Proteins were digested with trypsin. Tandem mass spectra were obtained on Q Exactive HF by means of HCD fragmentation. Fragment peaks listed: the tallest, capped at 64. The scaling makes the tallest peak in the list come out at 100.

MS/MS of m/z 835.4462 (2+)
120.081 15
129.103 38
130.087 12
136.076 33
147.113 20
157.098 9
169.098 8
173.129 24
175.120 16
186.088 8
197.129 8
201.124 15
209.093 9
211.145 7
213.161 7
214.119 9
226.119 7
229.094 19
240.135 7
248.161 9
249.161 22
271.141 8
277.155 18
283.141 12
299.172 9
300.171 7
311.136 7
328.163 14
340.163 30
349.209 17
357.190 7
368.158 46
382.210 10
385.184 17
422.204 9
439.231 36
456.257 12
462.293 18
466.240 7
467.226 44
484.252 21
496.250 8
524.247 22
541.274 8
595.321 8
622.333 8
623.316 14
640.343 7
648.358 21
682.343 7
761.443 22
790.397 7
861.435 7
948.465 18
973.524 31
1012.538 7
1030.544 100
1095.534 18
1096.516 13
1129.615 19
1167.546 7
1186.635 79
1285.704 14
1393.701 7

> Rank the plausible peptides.
GVGGNVGVGPDLGEITTK (confidence 0.99)

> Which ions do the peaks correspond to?
- y10, 1030.54
- y12, 1186.64
- b5-NH3, 368.16
- b6-NH3, 467.23
- a2, 129.10
- y9, 973.52
- y7, 761.44
- b7-NH3, 524.25
- b6, 484.25
- y6, 648.36
- y1, 147.11
- internal GGN, 229.09
- y11, 1129.62
- y4, 462.29
- y3, 349.21
- b5, 385.18
- y13, 1285.70
- b8-NH3, 623.32
- internal VGGN, 328.16
- a6, 456.26
- y1-NH3, 130.09
- y2, 248.16
- b3, 214.12
- b2, 157.10
- b4, 271.14
- b8-H2O, 622.33
- b7, 541.27
- b6-H2O, 466.24
- b8, 640.34
- a5, 357.19
- y10-H2O, 1012.54

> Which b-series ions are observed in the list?
b2, b3, b4, b5, b6, b7 and b8.

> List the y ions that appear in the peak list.
y1, y2, y3, y4, y6, y7, y9, y10, y11, y12 and y13.

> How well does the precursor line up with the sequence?
The mass error is +5.7 ppm, as the calculated m/z is 835.4414.